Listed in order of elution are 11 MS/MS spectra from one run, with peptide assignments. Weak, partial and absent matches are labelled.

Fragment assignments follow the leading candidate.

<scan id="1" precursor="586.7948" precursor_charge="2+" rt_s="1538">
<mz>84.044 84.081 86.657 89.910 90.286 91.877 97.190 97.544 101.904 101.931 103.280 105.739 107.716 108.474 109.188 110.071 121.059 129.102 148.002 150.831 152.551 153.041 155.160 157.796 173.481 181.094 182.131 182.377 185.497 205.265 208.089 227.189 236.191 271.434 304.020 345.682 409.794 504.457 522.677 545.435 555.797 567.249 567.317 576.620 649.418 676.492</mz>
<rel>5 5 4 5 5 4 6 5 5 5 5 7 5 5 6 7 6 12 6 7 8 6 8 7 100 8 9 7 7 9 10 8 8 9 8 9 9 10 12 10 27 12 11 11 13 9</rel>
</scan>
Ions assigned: no ion series assigned
Proposed sequence: not identified

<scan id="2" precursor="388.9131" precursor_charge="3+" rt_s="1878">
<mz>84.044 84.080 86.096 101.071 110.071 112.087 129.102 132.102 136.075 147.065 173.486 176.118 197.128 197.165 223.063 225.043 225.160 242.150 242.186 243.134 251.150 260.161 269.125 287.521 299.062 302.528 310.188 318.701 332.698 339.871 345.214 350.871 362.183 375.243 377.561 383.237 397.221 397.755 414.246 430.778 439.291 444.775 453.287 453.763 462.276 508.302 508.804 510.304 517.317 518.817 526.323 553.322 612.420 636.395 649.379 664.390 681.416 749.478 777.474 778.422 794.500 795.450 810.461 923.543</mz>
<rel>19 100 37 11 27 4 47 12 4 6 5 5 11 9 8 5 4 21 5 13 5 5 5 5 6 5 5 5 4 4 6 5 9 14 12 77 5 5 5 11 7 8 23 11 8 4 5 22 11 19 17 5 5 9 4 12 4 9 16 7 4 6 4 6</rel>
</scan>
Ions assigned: 84.044 = E-H2O immonium, 84.080 = K-NH3 immonium, 86.096 = L/I immonium, 101.071 = Q immonium, 110.071 = H immonium, 112.087 = R-NH3 immonium, 132.102 = y1, 225.160 = b2-NH3, 242.150 = y2-H2O, 242.186 = b2, 243.134 = y2-NH3, 251.150 = int. LH, 260.161 = y2, 383.237 = p-NH3³⁺, 397.221 = y3, 414.246 = int. KER, 444.775 = b7-NH3²⁺, 453.287 = b7²⁺, 453.763 = y7-NH3²⁺, 462.276 = y7²⁺, 508.804 = b8-NH3²⁺, 510.304 = y4, 517.317 = b8²⁺, 518.817 = y8²⁺, 649.379 = y5-NH3, 778.422 = y6-NH3, 795.450 = y6, 923.543 = y7
Proposed sequence: KLKERLHQL 99%
Error: +3.1 ppm
Protein match: Afadin- and alpha-actinin-binding protein (SSX2IP, Q9Y2D8)

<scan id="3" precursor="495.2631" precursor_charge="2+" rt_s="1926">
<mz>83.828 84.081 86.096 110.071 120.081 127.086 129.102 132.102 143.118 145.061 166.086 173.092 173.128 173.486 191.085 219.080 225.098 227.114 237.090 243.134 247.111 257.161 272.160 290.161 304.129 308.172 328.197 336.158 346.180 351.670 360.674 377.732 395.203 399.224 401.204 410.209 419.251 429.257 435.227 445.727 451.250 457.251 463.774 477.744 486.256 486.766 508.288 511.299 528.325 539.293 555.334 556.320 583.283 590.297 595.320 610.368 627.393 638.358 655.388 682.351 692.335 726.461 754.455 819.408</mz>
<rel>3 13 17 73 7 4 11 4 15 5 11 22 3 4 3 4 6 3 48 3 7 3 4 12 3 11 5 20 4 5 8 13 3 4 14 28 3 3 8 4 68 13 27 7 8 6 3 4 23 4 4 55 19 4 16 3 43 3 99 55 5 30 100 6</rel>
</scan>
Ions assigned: 86.096 = L/I immonium, 110.071 = H immonium, 120.081 = F immonium, 143.118 = a2, 257.161 = y2-NH3, 290.161 = b3-H2O, 308.172 = b3, 395.203 = b4, 401.204 = y7-H2O²⁺, 410.209 = y7²⁺, 486.256 = p-H2O²⁺, 508.288 = y4, 595.320 = y5, 682.351 = y6, 819.408 = y7
Proposed sequence: GLHSSFSRV 90%
Error: +2.6 ppm
Protein match: Zinc finger and BTB domain-containing protein 5 (ZBTB5, O15062)

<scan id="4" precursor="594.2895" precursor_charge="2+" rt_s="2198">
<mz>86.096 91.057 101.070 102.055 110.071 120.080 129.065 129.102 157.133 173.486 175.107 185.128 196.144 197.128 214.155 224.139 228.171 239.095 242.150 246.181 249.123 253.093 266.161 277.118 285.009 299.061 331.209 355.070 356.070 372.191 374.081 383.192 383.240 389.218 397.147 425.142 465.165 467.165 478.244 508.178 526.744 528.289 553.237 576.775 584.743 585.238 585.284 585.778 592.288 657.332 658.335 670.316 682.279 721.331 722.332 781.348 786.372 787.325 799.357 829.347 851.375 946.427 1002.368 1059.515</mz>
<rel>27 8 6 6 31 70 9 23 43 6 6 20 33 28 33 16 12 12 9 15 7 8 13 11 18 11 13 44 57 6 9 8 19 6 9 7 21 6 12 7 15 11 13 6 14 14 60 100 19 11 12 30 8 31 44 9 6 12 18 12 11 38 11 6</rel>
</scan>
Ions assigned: 86.096 = L/I immonium, 101.070 = a1, 102.055 = E immonium, 110.071 = H immonium, 120.080 = F immonium, 214.155 = a2, 224.139 = b2-H2O, 228.171 = y2-H2O, 242.150 = b2, 246.181 = y2, 249.123 = int. FE-CO, 253.093 = int. DH, 266.161 = int. HK, 277.118 = int. FE, 372.191 = b3-NH3, 383.240 = y3, 389.218 = b3, 425.142 = int. GDDH, 526.744 = b9-H2O²⁺, 585.284 = p-H2O²⁺, 585.778 = p-NH3²⁺, 670.316 = y6, 781.348 = y7-H2O, 787.325 = b7-H2O, 799.357 = y7, 946.427 = y8, 1059.515 = y9
Proposed sequence: QLFEGDDHKV 99%
Error: +2.2 ppm
Protein match: Adenylosuccinate lyase (ADSL, P30566)

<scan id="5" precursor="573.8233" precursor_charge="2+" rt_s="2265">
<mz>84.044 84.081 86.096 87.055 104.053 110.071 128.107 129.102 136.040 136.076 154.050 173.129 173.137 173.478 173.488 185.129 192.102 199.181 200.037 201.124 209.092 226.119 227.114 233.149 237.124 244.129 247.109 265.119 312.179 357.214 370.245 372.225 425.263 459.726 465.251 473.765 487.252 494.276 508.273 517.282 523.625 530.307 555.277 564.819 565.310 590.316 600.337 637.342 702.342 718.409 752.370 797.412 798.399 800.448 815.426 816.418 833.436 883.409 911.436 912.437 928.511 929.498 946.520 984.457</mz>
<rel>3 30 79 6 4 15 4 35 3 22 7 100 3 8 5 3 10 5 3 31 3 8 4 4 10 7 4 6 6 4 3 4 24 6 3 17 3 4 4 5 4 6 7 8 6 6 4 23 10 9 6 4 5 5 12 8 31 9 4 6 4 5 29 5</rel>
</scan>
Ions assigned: 84.081 = K-NH3 immonium, 86.096 = L/I immonium, 87.055 = N immonium, 173.129 = a2, 201.124 = b2, 233.149 = y2, 244.129 = int. DK, 357.214 = int. IDK, 372.225 = int. DKK, 465.251 = y8-NH3²⁺, 473.765 = y8²⁺, 487.252 = int. DKKD, 508.273 = b9²⁺, 530.307 = y9²⁺, 564.819 = p-H2O²⁺, 565.310 = p-NH3²⁺, 590.316 = y5, 718.409 = y6, 800.448 = b7, 815.426 = y7-H2O, 833.436 = y7, 928.511 = y8-H2O, 929.498 = y8-NH3, 946.520 = y8
Proposed sequence: SLIDKKDNTL 99%
Error: +2.5 ppm
Protein match: Plexin-D1 (PLXND1, Q9Y4D7)
Probably mixed in: YTMDPDHRL/2 at m/z 574.26, with 265.119 = b2, 425.263 = y3, 637.342 = y5, 752.370 = y6, 883.409 = y7, 984.457 = y8

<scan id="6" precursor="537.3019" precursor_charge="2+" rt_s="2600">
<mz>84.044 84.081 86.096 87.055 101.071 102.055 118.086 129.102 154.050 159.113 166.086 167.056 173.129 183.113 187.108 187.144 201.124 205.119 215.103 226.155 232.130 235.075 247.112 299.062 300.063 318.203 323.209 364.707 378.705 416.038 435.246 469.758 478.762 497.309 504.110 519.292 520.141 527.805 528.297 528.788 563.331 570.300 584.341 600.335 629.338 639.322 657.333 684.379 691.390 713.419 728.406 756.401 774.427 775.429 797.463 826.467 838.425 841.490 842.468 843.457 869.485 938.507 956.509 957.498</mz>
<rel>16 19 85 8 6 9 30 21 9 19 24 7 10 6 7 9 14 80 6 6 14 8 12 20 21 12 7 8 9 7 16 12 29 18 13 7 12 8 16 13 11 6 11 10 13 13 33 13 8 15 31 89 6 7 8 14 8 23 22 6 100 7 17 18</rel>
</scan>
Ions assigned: 86.096 = L/I immonium, 87.055 = N immonium, 118.086 = y1, 173.129 = int. IS-CO, 183.113 = int. IS-H2O, 187.108 = y2-H2O, 201.124 = int. IS, 205.119 = y2, 318.203 = y3, 378.705 = b7²⁺, 435.246 = b8²⁺, 469.758 = b9-H2O²⁺, 478.762 = b9²⁺, 528.297 = p-H2O²⁺, 528.788 = p-NH3²⁺, 570.300 = b5, 600.335 = y6-H2O, 629.338 = a6, 639.322 = b6-H2O, 657.333 = b6, 728.406 = a7, 756.401 = b7, 841.490 = a8, 869.485 = b8, 938.507 = b9-H2O, 956.509 = b9
Proposed sequence: TPRTNSVISV 75%; alternatively NRIDASVLSV 15%

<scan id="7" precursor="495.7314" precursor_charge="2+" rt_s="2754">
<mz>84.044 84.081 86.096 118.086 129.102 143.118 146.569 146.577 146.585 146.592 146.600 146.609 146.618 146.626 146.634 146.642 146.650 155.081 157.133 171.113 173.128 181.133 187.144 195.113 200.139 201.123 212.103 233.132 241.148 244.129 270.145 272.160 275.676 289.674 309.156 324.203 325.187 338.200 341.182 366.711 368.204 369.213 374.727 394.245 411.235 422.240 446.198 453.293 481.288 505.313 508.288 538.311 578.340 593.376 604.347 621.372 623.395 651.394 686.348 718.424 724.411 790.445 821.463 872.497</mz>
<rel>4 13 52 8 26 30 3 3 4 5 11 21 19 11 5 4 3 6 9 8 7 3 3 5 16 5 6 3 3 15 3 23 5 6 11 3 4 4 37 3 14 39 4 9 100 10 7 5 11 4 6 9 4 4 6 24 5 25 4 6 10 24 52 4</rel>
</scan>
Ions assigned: no ion series assigned
Proposed sequence: no confident match

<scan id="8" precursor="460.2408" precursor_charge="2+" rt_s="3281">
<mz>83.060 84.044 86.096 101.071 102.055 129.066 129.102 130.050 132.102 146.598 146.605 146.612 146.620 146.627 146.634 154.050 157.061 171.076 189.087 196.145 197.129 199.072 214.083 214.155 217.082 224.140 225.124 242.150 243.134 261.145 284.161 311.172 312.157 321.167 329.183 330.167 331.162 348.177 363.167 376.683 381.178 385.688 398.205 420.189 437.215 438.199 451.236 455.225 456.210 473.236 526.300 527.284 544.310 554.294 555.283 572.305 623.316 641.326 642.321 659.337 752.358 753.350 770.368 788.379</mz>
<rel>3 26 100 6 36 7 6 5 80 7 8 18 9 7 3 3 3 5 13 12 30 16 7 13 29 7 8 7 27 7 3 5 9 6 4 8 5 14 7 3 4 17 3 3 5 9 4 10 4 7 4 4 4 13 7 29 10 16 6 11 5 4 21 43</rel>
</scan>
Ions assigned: 84.044 = E-H2O immonium, 86.096 = L/I immonium, 101.071 = a1, 102.055 = E immonium, 132.102 = y1, 189.087 = int. SE-CO, 199.072 = int. SE-H2O, 214.155 = a2, 217.082 = int. SE, 224.140 = b2-H2O, 225.124 = b2-NH3, 242.150 = b2, 243.134 = y2-H2O, 261.145 = y2, 311.172 = b3-H2O, 312.157 = b3-NH3, 329.183 = b3, 330.167 = y3-H2O, 331.162 = int. SSGV, 348.177 = y3, 398.205 = b4-H2O, 451.236 = p-H2O²⁺, 455.225 = b5-H2O, 456.210 = b5-NH3, 473.236 = b5, 544.310 = a6, 554.294 = b6-H2O, 555.283 = b6-NH3, 572.305 = b6, 641.326 = b7-H2O, 659.337 = b7, 770.368 = b8-H2O, 788.379 = b8
Proposed sequence: QLSSGVSEI 95%
Error: +1.3 ppm
Protein match: Heat shock protein beta-1 (HSPB1, P04792)

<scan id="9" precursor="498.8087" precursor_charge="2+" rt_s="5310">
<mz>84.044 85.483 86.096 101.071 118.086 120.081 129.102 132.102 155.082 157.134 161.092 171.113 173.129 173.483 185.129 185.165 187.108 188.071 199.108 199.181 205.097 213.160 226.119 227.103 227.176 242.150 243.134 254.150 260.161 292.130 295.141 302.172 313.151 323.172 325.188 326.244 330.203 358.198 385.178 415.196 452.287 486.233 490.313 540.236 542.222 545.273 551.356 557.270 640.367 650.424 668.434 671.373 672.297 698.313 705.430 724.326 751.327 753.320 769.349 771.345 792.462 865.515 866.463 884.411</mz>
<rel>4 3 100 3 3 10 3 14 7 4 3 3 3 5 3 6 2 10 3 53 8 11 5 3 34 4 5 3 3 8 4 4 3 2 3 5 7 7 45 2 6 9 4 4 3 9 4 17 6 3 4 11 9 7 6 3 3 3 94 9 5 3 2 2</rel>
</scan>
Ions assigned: 84.044 = Q-NH3 immonium, 86.096 = L/I immonium, 101.071 = Q immonium, 132.102 = y1, 185.165 = a2, 213.160 = b2, 242.150 = y2-H2O, 243.134 = y2-NH3, 260.161 = y2, 326.244 = b3, 452.287 = b5-H2O, 671.373 = y7, 865.515 = b9
Proposed sequence: VLLGSPGLQL 40%; alternatively VLLPGASVQL 30%

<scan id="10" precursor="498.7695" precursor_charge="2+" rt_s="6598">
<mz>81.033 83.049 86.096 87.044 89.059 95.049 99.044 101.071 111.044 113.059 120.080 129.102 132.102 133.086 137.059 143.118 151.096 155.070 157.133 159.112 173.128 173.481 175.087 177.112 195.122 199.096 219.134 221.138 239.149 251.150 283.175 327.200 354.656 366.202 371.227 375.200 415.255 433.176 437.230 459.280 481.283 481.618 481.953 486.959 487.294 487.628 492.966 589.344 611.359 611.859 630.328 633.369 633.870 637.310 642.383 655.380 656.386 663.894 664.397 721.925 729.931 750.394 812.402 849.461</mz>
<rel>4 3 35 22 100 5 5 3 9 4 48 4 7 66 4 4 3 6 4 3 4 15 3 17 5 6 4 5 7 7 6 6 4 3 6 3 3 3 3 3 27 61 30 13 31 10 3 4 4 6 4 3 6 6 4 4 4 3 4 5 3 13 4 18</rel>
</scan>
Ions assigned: no ion series assigned
Proposed sequence: none found

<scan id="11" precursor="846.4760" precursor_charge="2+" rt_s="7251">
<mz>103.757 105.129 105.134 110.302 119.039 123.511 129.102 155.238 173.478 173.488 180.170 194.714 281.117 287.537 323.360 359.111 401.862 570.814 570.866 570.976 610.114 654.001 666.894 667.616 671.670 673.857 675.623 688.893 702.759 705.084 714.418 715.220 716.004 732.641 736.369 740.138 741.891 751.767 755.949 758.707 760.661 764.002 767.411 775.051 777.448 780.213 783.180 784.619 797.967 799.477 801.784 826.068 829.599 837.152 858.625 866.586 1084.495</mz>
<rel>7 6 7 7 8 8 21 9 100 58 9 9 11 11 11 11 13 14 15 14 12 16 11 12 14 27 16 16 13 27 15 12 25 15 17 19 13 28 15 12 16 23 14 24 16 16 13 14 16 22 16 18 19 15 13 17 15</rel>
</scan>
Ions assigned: no ion series assigned
Proposed sequence: no peptide assigned

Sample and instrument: The biological source of the sample is Homo sapiens. Recorded for this sample: run type: fraction series; strain: SK-N-MC expressing HLA-A*02:01; material: cells; health: Ewing sarcoma; treatment: interferon gamma; dose: 100 IU/mL; time: 24 h; extract: HLA class I peptides (bb7.2 immunoprecipitation); fraction: 5. The peptides went into the measurement without being digested by a protease. Instrument and fragmentation method: Orbitrap Fusion, HCD.